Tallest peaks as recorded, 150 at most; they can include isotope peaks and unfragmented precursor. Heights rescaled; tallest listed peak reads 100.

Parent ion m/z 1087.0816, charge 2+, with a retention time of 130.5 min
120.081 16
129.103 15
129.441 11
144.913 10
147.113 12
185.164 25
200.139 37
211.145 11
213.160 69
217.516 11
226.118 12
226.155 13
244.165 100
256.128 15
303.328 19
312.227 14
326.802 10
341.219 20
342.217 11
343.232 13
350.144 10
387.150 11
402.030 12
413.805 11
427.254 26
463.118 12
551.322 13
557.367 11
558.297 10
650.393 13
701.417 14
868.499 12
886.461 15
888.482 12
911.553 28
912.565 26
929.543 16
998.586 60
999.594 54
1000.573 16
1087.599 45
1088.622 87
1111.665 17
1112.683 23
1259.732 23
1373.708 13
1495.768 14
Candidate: IVVDMQNDFISPLGSLTVPK
Match confidence: 0.99
Next best: none in contention
Modified residues: none | Chemical formula: C98H161N23O30S | Calculated mass: 2172.1500 Da | Precursor neutral mass: 2172.149 Da | Cleavage: one end was not made by the enzyme | Order not shown by the fragments: I1-V2, Q6-F9, P12-L13, G14-S15, L16-T17
Marked peaks: 120.081 is Imm-F, 129.103 is y_1-H2O+, 147.113 is y_1+, 185.164 is a_2+, 211.145 is internal PL, 213.160 is b_2+, 226.155 is y_2-H2O+, 244.165 is y_2+, 312.227 is b_3+, 343.232 is y_3+, 427.254 is b_4+, 557.367 is y_5+, 558.297 is b_5+, 701.417 is y_7+, 911.553 is y_9+, 998.586 is y_10+, 999.594 is y_10+ iso1, 1111.665 is y_11+

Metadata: The protease used was trypsin. Ions fragmented via HCD.